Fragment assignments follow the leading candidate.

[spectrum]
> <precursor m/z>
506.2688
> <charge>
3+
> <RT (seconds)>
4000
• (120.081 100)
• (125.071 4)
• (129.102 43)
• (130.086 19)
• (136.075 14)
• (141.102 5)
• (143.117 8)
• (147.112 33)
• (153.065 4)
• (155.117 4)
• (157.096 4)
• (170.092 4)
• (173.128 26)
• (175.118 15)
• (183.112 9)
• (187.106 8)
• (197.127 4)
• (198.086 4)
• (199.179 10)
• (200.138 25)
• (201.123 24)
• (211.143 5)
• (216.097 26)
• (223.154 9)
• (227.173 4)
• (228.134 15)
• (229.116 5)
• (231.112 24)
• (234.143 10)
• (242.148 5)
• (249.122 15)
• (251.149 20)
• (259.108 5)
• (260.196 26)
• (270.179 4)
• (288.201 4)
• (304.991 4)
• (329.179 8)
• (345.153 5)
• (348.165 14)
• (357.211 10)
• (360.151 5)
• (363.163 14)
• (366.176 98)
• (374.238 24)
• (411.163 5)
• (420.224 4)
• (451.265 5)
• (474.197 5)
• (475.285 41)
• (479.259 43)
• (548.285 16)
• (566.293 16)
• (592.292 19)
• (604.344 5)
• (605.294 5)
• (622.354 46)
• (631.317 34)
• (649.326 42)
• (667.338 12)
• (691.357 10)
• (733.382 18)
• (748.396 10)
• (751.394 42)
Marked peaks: 147.11 (y1) | 260.20 (y2) | 374.24 (y3) | 475.29 (y4) | 622.35 (y5) | 751.39 (y6) | 229.12 (b2) | 366.18 (b3) | 479.26 (b4) | 566.29 (b5) | 667.34 (b6) | 129.10 (y1-H2O) | 130.09 (y1-NH3) | 357.21 (y3-NH3) | 604.34 (y5-H2O) | 733.38 (y6-H2O) | 348.17 (b3-H2O) | 548.29 (b5-H2O) | 649.33 (b6-H2O) | 748.40 (b7-H2O) | 201.12 (a2) | 451.27 (a4) | 198.09 (internal-TN-H2O) | 200.14 (internal-NL-CO) | 216.10 (internal-TN) | 223.15 (internal-LH-CO) | 228.13 (internal-NL) | 231.11 (internal-FT-H2O) | 249.12 (internal-FT) | 251.15 (internal-LH) | 329.18 (internal-TNL) | 345.15 (internal-FTN-H2O) | 363.16 (internal-FTN) | 120.08 (imm F)
Peptide candidates:
  DLHISTVEFTNLK (secure, 99%)
Modified residues: none | Monoisotopic mass: 1515.7933 Da | Error: -5.8 ppm | Share of listed intensity explained: 78% | Bond coverage: 11 of 12 | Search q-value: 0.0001 | Neutral mass: 1515.785 Da

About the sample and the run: Source organism: Mus musculus. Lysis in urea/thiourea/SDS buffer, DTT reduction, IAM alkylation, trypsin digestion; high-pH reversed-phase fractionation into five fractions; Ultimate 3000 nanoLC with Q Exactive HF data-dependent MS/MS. Experimental condition: material: male germ cells; fraction: fraction 2. The protease used was trypsin. The mass spectrometer used was Q Exactive HF, with HCD as the fragmentation method.